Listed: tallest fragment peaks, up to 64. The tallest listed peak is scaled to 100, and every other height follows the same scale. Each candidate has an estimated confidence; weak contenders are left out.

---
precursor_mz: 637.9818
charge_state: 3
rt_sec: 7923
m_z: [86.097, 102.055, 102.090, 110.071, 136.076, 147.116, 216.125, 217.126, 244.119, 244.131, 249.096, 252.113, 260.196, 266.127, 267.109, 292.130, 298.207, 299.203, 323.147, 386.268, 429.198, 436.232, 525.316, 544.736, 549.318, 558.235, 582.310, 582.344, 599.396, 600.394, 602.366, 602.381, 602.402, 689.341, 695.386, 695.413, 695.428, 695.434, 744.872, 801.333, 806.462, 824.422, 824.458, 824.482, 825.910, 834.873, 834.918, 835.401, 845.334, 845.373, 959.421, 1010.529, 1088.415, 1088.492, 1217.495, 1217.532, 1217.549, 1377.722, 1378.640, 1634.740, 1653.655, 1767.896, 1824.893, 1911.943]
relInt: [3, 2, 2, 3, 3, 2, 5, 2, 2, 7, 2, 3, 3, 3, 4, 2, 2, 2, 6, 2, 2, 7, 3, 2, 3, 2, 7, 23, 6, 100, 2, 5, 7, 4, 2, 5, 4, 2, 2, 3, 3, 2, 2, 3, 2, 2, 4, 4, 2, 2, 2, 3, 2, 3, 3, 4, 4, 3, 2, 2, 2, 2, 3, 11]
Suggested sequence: SGVYQHETGEELGGHAIK (99%)
Mods: none | Precursor mass error: +5.9 ppm | Share of listed intensity explained: 38% | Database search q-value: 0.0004 | Order not shown by the fragments: Y4-Q5, H6-E7, G14-A16
Fragment annotation: 86.097 is imm(L/I) | 102.055 is imm(E) | 110.071 is imm(H) | 136.076 is imm(Y) | 147.116 is y1 | 244.131 is b3 | 252.113 is int(GGH) | 260.196 is y2 | 266.127 is int(GHA) | 323.147 is int(GGHA) | 429.198 is int(GEEL) | 525.316 is y5 | 544.736 is b10²⁺ | 558.235 is int(YQHE) | 582.344 is y6 | 689.341 is y13²⁺ | 695.413 is y7 | 744.872 is y14-NH3²⁺ | 801.333 is b7 | 806.462 is y8-H2O | 824.458 is y8 | 825.910 is y15-H2O²⁺ | 834.918 is y15²⁺ | 959.421 is b9 | 1010.529 is y10 | 1088.492 is b10 | 1217.495 is b11 | 1377.722 is y13 | 1634.740 is b16-H2O | 1767.896 is y16 | 1824.893 is y17 | 1911.943 is prec

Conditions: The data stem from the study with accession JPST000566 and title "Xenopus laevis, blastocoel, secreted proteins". Taxon: Xenopus laevis. The peptides come from proteins digested with trypsin.